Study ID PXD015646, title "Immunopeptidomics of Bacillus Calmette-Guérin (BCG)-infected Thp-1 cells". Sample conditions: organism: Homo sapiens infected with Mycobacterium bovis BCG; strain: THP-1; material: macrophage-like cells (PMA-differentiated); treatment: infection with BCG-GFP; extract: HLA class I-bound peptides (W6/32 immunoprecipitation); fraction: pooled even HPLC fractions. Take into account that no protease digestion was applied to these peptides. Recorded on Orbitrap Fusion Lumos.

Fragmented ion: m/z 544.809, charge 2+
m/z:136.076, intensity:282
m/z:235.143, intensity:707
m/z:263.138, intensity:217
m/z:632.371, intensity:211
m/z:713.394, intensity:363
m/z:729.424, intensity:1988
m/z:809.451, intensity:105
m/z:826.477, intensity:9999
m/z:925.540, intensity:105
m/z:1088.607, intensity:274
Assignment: YVPPKSREL
Est. probability: 0.75
Also possible: YVPPKGDKKG (0.25)
The fragments do not clearly separate these candidates.
Marked peaks for the leading candidate:
ion	m/z
Y immonium	136.076
a(2)	235.143
b(2)	263.138
y(5)	632.371
y(6)	729.424
y(7)-NH3	809.451
y(7)	826.477
y(8)	925.540
prec	1088.607